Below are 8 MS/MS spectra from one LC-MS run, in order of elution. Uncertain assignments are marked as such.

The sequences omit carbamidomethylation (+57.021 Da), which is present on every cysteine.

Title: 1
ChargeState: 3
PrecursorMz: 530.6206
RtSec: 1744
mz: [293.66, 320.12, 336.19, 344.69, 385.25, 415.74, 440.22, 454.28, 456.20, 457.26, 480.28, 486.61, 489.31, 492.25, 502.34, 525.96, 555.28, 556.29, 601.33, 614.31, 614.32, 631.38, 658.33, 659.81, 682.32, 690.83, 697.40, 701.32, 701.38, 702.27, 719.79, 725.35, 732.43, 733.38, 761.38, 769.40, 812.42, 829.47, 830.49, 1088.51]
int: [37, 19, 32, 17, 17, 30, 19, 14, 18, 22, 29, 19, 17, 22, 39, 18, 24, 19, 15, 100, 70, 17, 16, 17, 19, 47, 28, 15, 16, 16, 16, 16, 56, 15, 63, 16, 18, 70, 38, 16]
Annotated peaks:
| m/z | ion |
|---|---|
| 502.34 | y(4) |
| 555.28 | internal PTEQV |
| 614.31 | b(5) |
| 631.38 | y(5) |
| 658.33 | b(11)^2 |
| 732.43 | y(6) |
| 733.38 | a(6) |
| 761.38 | b(6) |
| 829.47 | y(7) |
| 1088.51 | b(9) |
Proposed peptides:
1. DEKQIFPTEQVKK [0.99]
PTMs: none
Calculated mass: 1588.8461 Da
Bonds covered: 6 of 12
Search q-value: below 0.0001

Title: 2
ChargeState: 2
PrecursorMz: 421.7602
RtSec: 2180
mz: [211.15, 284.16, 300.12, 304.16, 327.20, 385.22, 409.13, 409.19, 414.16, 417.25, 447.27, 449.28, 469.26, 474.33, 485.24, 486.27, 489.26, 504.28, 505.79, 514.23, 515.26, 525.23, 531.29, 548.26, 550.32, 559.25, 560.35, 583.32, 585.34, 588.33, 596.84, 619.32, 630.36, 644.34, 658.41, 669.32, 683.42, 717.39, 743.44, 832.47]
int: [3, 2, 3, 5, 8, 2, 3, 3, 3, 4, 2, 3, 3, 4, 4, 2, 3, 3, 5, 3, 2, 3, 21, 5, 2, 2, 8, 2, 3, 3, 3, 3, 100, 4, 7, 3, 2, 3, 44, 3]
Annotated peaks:
| m/z | ion |
|---|---|
| 304.16 | y(2) |
| 417.25 | y(3) |
| 531.29 | y(4) |
| 630.36 | y(5) |
| 743.44 | y(6) |
Proposed peptides:
1. VLVNIER [0.99]
PTMs: none
Calculated mass: 841.5022 Da
Bonds covered: 5 of 6
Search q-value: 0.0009
Species: Flavobacterium johnsoniae

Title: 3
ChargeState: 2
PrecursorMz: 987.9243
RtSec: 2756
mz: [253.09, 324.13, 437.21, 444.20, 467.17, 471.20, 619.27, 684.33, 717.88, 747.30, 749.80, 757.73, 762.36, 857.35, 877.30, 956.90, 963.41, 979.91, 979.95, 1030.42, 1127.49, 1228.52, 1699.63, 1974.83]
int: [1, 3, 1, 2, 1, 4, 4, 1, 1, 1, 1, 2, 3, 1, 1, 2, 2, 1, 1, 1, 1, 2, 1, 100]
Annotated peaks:
| m/z | ion |
|---|---|
| 253.09 | b(2) |
| 324.13 | b(3) |
| 471.20 | b(4) |
| 747.30 | b(6) |
| 762.36 | y(7) |
| 1127.49 | y(10) |
| 1228.52 | y(11) |
| 1974.83 | precursor |
Proposed peptides:
1. HDAFFETSYDGNESVEK [0.90]
PTMs: none
Calculated mass: 1973.8279 Da
Bonds covered: 6 of 16
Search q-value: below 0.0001
Species: Flavobacterium johnsoniae

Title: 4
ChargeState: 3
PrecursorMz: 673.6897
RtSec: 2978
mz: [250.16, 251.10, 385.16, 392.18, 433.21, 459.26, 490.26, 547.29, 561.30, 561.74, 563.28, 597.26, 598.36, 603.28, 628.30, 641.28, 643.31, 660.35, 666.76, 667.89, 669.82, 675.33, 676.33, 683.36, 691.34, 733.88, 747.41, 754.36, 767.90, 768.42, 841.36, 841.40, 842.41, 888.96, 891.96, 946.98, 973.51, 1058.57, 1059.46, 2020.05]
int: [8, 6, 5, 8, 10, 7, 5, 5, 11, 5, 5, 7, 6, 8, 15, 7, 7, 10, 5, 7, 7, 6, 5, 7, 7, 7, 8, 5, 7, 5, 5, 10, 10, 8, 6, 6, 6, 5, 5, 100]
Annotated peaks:
| m/z | ion |
|---|---|
| 547.29 | y(4) |
| 598.36 | b(5) |
| 747.41 | y(6) |
| 767.90 | y(13)^2 |
| 888.96 | y(15)^2 |
Proposed peptides:
1. KNIELMLQSTNSLKEDR [0.90]
PTMs: none
Calculated mass: 2018.0466 Da
Bonds covered: 5 of 16
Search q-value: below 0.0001
Species: Flavobacterium johnsoniae

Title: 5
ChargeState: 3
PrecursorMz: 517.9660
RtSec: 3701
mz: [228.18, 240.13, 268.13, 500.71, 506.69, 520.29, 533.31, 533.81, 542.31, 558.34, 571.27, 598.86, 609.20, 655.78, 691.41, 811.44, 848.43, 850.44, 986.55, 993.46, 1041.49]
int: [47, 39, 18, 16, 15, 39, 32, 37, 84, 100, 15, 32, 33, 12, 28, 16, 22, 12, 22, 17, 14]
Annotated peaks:
| m/z | ion |
|---|---|
| 268.13 | b(3)-NH3 |
| 533.31 | y(10)-H2O^2 |
| 533.81 | y(10)-H2O^2 M+1 |
| 542.31 | y(10)^2 |
| 558.34 | y(5) |
| 598.86 | y(11)^2 |
| 986.55 | y(9) |
Proposed peptides:
1. NGIAIPTDLVTGKPR [0.90]
PTMs: none
Calculated mass: 1550.8780 Da
Bonds covered: 4 of 14
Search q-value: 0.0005

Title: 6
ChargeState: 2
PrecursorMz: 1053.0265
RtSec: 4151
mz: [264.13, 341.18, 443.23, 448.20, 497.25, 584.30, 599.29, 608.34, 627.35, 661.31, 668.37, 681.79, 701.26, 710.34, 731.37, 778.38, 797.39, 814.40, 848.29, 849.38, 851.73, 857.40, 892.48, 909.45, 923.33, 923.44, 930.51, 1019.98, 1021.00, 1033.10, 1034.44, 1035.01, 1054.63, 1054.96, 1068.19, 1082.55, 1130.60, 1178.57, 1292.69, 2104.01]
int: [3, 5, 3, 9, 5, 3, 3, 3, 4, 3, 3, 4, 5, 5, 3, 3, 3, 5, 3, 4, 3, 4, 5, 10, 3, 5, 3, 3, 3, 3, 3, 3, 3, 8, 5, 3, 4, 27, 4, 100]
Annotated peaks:
| m/z | ion |
|---|---|
| 448.20 | y(4) |
| 661.31 | y(6) |
| 710.34 | b(6)-NH3 |
| 814.40 | b(7) |
| 909.45 | b(8)-H2O |
| 923.44 | y(17)-NH3^2 |
| 1178.57 | y(11) |
Proposed peptides:
1. ELLENQSIPSGIYNVADDK [0.60]
2. another sequence or form [0.40]

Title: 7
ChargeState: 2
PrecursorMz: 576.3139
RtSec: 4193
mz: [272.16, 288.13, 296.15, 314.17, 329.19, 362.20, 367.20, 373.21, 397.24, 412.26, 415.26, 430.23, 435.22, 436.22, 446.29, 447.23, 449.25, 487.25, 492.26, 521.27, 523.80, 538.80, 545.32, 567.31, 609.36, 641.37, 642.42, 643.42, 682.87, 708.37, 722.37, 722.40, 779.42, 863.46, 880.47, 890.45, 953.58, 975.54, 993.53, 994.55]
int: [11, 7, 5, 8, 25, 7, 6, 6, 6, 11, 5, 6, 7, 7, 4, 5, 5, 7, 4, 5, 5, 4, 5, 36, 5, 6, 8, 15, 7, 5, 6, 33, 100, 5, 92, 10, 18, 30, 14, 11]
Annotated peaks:
| m/z | ion |
|---|---|
| 272.16 | b(3) |
| 329.19 | y(3) |
| 373.21 | b(4) |
| 430.23 | b(5) |
| 523.80 | y(10)-H2O^2 |
| 567.31 | precursor-H2O^2 |
| 722.40 | y(6) |
| 779.42 | y(7) |
| 863.46 | y(8)-NH3 |
| 880.47 | b(9) |
| 975.54 | y(9)-H2O |
| 993.53 | y(9) |
Proposed peptides:
1. SALTGFFVGPR [0.99]
PTMs: none
Calculated mass: 1150.6135 Da
Bonds covered: 6 of 10
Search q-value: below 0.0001
Species: Flavobacterium johnsoniae

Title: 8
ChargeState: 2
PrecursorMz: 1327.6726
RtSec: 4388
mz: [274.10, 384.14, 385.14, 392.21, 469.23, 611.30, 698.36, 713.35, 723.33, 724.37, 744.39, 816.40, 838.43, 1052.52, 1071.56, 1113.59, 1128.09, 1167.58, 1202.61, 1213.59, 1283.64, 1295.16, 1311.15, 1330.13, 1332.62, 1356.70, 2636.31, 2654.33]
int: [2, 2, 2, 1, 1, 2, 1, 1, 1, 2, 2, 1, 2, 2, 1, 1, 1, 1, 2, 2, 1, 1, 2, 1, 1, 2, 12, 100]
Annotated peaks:
| m/z | ion |
|---|---|
| 385.14 | b(4)-NH3 |
| 392.21 | y(4) |
| 611.30 | b(6)-NH3 |
| 713.35 | y(7) |
| 724.37 | b(7)-H2O |
| 838.43 | b(8)-NH3 |
| 1283.64 | y(13) |
| 2654.33 | precursor |
Proposed peptides:
1. QTGDIINISSTAGLNGNALTSAYSASK [0.60]
2. another sequence or form [0.40]

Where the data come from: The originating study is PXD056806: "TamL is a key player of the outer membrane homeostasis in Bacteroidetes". Taxon: Flavobacterium johnsoniae. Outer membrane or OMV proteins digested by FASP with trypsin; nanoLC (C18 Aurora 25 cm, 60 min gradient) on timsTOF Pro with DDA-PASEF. Experimental condition: medium: CYE medium. The protease here was trypsin. Analysis was carried out on timsTOF Pro.